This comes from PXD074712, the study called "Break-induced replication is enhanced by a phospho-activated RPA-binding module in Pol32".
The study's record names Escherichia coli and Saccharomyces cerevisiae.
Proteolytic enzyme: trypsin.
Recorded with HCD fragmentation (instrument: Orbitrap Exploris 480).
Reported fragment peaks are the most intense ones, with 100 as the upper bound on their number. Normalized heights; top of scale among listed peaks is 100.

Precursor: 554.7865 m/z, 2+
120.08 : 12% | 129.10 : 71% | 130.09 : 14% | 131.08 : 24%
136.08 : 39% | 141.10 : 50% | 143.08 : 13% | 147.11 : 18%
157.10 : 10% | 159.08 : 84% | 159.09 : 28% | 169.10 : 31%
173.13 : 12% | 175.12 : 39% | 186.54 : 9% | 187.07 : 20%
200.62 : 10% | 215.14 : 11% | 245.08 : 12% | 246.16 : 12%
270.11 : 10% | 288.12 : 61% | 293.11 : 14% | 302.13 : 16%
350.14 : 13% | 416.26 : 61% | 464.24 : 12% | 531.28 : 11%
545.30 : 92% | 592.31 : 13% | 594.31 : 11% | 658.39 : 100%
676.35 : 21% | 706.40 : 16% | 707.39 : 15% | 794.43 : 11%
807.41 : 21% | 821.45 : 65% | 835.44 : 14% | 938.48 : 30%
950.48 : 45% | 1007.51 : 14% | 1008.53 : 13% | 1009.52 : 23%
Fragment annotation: 175.12 y1, 246.16 y2, 416.26 y4, 545.30 y5, 658.39 y6, 821.45 y7, 950.48 y8, 1007.51 y9, 159.08 b2, 288.12 b3, 270.11 b3-H2O, 131.08 a2, 187.07 internal-GE, 293.11 internal-EY, 350.14 internal-GEY, 136.08 Imm-Y
Candidate peptides: {"TGEYLEGIAR": "99%"}
Chemical formula: C48H77N13O17; Intensity explained: 57%; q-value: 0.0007; Protein: Ribosomal RNA large subunit methyltransferase J (rlmJ, P37634); Position in protein: 58-67; Species: Escherichia coli; Observed mass: 1107.558 Da; Order not shown by the fragments: G7-I8